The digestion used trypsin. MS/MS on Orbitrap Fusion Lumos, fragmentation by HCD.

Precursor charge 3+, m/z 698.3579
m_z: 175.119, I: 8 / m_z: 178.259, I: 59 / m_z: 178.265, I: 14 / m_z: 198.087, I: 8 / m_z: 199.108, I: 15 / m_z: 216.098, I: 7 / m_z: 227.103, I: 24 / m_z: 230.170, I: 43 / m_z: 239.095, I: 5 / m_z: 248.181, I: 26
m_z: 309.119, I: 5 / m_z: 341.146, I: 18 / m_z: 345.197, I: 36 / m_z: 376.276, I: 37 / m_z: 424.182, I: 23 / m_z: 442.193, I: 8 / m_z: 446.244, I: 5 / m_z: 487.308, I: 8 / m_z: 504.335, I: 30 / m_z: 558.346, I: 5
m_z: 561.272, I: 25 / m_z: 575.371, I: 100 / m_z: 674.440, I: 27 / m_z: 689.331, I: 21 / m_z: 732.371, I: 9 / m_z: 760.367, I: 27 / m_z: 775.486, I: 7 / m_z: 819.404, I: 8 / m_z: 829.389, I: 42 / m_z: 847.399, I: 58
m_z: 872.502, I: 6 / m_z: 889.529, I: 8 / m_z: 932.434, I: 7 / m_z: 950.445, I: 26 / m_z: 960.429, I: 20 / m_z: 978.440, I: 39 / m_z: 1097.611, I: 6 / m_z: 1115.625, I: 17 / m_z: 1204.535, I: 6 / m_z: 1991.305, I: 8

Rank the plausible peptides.
1. [TMT6plex]-N[Deamidated]TDQASMPENTVAQK[TMT6plex] (99%)

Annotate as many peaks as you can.
575.371 [y3], 847.399 [b6], 230.170 [whole tag], 829.389 [b6-18], 978.440 [b7], 376.276 [y1], 345.197 [b1], 504.335 [y2], 760.367 [b5], 674.440 [y4], 950.445 [a7], 561.272 [b3], 227.103 [int. PE], 689.331 [b4], 960.429 [b7-18], 341.146 [int. PEN], 1115.625 [y8], 199.108 [int. PE-28], 732.371 [a5], 889.529 [y6], 487.308 [y2-17], 198.087 [int. NT-18], 819.404 [a6], 442.193 [int. PENT], 775.486 [y5], 216.098 [int. NT], 872.502 [y6-17], 1204.535 [b9], 1097.611 [y8-18], 446.244 [b2], 558.346 [y3-17]

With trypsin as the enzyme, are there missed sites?
No missed sites.

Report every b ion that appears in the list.
b1, b2, b3, b4, b5, b6, b7 and b9.